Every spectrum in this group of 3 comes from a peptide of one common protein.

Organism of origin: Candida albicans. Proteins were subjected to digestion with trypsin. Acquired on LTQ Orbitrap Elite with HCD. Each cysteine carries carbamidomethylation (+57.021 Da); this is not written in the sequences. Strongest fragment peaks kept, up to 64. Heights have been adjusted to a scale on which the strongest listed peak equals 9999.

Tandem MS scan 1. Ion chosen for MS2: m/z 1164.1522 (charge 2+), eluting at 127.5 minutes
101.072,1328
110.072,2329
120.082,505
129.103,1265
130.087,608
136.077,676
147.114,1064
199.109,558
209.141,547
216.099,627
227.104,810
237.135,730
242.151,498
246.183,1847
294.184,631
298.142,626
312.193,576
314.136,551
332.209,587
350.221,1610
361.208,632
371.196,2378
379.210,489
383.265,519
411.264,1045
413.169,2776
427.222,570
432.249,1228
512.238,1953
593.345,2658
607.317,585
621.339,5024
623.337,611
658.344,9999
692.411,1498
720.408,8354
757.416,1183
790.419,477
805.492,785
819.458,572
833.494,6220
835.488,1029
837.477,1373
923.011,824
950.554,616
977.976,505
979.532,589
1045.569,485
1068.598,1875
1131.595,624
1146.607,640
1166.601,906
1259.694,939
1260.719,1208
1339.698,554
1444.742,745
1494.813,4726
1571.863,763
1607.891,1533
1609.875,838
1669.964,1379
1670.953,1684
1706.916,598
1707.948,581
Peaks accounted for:
  147.114 y1+
  246.183 y2+
  361.208 y3+
  432.249 y4+
  658.344 y6+
  757.416 y7+
  1068.598 y10+
  1494.813 y14+
  1607.891 y15+
  371.196 b3+
  621.339 b5+
  720.408 b6+
  833.494 b7+
  1045.569 b9+
  1146.607 b10+
  1259.694 b11+
  1669.964 b15+
  835.488 b15++
  129.103 y1-H2O+
  130.087 y1-NH3+
  593.345 a5+
  692.411 a6+
  199.109 internal PT
  209.141 internal HV-CO
  227.104 internal PE
  237.135 internal HV
  242.151 internal QL
  294.184 internal TLP-H2O
  298.142 internal PEA
  312.193 internal TLP
  314.136 internal PDT
  350.221 internal LHV
  379.210 internal QLH
  411.264 internal PTLV
  413.169 internal PEAD
  427.222 internal IPDT
  512.238 internal PEADV
  101.072 immonium Q
  110.072 immonium H
Ranking:
* LEQLHVIPDTLPTLVPEADVK (99%)

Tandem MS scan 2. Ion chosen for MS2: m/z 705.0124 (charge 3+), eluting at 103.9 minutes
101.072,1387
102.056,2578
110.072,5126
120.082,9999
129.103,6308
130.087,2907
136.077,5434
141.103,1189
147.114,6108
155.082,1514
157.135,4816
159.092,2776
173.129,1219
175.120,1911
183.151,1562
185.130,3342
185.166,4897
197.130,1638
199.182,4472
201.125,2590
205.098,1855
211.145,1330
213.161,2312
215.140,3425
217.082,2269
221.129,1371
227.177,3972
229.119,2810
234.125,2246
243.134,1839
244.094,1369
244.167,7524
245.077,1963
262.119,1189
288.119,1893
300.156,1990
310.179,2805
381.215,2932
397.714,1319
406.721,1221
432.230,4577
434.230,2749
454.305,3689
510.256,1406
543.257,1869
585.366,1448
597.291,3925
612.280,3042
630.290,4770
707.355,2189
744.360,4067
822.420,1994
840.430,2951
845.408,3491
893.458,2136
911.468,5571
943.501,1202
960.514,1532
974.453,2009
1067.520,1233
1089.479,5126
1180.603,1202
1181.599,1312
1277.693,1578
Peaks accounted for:
  147.114 y1+
  310.179 y2+
  381.215 y3+
  510.256 y4+
  597.291 y5+
  744.360 y6+
  845.408 y7+
  974.453 y8+
  1089.479 y9+
  243.134 b2+
  543.257 b4+
  630.290 b5+
  840.430 b7+
  911.468 b8+
  129.103 y1-H2O+
  130.087 y1-NH3+
  612.280 b5-H2O+
  822.420 b7-H2O+
  893.458 b8-H2O+
  102.056 a1+
  215.140 a2+
  157.135 internal IA-CO
  183.151 internal PI-CO
  185.130 internal IA
  201.125 internal ID-CO
  211.145 internal PI
  217.082 internal SE
  229.119 internal ID
  245.077 internal DE
  288.119 internal SEA
  300.156 internal AID
  110.072 immonium H
  120.082 immonium F
  136.077 immonium Y
Ranking:
* EIYHSPIAIDETFSEAYK (99%)

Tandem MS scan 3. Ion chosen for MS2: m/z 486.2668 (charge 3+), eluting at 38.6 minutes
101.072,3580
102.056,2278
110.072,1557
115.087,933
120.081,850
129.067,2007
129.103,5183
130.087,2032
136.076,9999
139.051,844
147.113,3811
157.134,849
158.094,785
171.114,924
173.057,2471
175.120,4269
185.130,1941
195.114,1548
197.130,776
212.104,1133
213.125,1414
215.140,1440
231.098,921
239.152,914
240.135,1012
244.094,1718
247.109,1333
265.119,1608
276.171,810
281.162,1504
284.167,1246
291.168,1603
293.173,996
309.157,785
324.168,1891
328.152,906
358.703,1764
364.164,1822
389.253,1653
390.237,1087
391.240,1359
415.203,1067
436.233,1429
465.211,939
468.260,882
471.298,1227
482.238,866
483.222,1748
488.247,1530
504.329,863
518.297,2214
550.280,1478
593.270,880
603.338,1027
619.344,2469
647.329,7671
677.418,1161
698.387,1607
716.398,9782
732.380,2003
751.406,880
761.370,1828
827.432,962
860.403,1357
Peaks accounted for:
  175.120 y1+
  276.171 y2+
  389.253 y3+
  518.297 y4+
  619.344 y5+
  716.398 y6+
  358.703 y6++
  158.094 y1-NH3+
  698.387 y6-H2O+
  827.432 y7-NH3+
  239.152 b2-H2O+
  240.135 b2-NH3+
  120.081 b2-H2O++
  482.238 b4-H2O+
  483.222 b4-NH3+
  101.072 a1+
  328.152 internal PTE
  102.056 immonium E
Ranking:
* QKNELQPTEITR (99%)

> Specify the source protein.
Large ribosomal subunit protein mL38 (CAALFM_C203560CA, Q5AHD3).

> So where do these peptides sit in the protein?
EIYHSPIAIDETFSEAYK (62-79), LEQLHVIPDTLPTLVPEADVK (170-190), QKNELQPTEITR (312-323).

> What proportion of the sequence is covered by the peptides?
51/378 residues (13%).